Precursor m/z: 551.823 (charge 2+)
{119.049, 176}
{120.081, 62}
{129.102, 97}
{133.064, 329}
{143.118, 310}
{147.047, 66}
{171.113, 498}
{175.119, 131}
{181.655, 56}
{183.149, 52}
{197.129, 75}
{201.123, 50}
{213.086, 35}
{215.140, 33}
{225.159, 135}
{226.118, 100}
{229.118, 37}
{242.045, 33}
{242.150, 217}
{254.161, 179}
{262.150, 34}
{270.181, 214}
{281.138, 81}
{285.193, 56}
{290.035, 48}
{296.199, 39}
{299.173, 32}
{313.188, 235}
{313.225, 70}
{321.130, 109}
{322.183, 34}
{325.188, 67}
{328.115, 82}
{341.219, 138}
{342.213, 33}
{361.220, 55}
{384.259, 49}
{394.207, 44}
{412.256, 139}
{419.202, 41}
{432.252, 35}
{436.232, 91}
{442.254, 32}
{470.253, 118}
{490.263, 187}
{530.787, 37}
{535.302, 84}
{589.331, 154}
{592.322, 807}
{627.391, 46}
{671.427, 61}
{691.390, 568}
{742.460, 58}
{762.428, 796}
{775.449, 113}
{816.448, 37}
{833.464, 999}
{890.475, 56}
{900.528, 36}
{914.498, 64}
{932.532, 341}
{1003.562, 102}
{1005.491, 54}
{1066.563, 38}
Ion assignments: 175.12 -> y1 +R | 436.23 -> y3 +NF | 535.30 -> y4 +V | 592.32 -> y5 +G | 691.39 -> y6 +V | 762.43 -> y7 +A | 833.46 -> y8 +A | 932.53 -> y9 +V | 1003.56 -> y10 +A | 171.11 -> b2 +VA | 270.18 -> b3 +V | 341.22 -> b4 +A | 412.26 -> b5 +A | 419.20 -> y3-NH3 | 143.12 -> a2 | 313.23 -> a4 | 384.26 -> a5 | 242.15 -> internal-AVA | 299.17 -> internal-AAVG | 313.19 -> internal-AVAA | 120.08 -> Imm-F
Proposed sequence: VAVAAVGVNFR
Certainty: secure, 99%
PTMs: none | Explained intensity: 64% | Bond coverage: 9 of 10 | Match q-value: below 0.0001 | Taxon: Mycobacterium tuberculosis | Observed mass: 1101.631 Da | Residues the ladder does not order: N9-F10

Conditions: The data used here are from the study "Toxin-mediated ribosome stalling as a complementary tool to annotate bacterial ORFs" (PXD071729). Sample organism: Mycobacterium tuberculosis H37Rv. The study uses induction of the ribosome-stalling toxin VapC4 in Mycobacterium tuberculosis to find newly synthesized proteins and help annotate open reading frames. A vapC4 expression plasmid was induced (or not) with anhydrotetracycline in a parental strain and a vapBC4 deletion strain, and nascent proteins were labelled and enriched. Enzyme: trypsin. Measurements were performed with Orbitrap Eclipse as the instrument.